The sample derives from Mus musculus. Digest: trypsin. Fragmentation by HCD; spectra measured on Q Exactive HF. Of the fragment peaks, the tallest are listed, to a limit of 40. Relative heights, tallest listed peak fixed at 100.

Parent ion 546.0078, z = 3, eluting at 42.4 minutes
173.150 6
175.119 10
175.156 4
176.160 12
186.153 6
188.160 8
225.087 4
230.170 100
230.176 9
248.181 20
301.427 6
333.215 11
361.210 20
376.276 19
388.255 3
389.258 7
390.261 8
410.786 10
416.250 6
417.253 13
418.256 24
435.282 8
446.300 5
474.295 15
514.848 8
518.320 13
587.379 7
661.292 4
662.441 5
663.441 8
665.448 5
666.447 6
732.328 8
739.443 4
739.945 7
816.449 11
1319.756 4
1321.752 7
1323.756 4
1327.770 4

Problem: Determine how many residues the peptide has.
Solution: Residues: 8.

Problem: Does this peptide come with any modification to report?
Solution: Yes, list a TMT 6/10/11-plex tag on the N-terminus, a TMT 6/10/11-plex tag on K7 and a TMT 6/10/11-plex tag on K8.

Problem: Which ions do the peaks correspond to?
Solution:
376.276: y(1)
410.786: y(3)^2
361.210: b(1)
474.295: b(2)
587.379: b(3)
816.449: b(5)
333.215: a(1)
446.300: a(2)
230.170: intact tag

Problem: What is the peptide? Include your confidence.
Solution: (+229.16)-MLLNDSK(+229.16)K(+229.16) (confidence 0.99)

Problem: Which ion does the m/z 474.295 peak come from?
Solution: The identity of the m/z 474.295 peak is b(2): the first 2 residues (ML), charge 1+.

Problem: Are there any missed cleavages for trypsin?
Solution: 1 altogether: after K7.

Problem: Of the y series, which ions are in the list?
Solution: y1 and y3.